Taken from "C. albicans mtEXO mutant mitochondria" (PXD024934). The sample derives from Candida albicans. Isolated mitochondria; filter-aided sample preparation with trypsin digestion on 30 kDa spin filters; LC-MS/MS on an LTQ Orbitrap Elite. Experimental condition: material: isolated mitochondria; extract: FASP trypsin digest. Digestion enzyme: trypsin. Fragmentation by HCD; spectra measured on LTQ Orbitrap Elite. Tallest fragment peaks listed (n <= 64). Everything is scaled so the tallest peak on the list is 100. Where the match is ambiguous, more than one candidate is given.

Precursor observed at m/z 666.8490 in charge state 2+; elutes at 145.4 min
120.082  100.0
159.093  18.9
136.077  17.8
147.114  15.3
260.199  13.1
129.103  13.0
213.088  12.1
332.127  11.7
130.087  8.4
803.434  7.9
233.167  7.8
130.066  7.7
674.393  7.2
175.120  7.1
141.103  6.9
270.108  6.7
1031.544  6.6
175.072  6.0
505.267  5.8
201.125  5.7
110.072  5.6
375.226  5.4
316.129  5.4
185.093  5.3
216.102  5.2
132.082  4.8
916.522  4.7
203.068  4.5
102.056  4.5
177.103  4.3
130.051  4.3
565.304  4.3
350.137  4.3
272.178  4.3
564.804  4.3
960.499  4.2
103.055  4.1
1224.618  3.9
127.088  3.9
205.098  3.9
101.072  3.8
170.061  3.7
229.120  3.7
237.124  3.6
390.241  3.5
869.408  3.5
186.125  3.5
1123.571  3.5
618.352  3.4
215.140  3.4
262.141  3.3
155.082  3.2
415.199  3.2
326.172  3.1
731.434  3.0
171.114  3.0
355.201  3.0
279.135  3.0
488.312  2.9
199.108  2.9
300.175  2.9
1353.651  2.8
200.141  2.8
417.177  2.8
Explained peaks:
mz,ion
120.082,imm F
159.093,imm W
147.114,y_1
260.199,y_2
129.103,y_1-H2O
213.088,PD internal
130.087,y_1-NH3
803.434,y_6
674.393,y_5
270.108,GPD internal
1031.544,y_8
201.125,DL-CO internal
375.226,y_3
316.129,EW internal
185.093,PD-CO internal
916.522,y_7
102.056,imm E
177.103,a_2
565.304,y_9^2 iso1
272.178,WL-CO internal
564.804,y_9^2
127.088,GP-CO internal
205.098,b_2
229.120,DL internal
155.082,GP internal
415.199,WLD internal
326.172,PDL internal
488.312,y_4
300.175,WL internal
417.177,b_4
Assignment: FGPDLEWLDIK
Reliability: secure
Other possibilities: nothing close
PTMs: none | Molecular formula: C64H93N13O18 | Monoisotopic mass: 1331.6762 Da | Precursor error: +5.5 ppm | Explained intensity: 63% | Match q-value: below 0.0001 | Species: Candida albicans | Order not fixed by the main ion series: F1-G2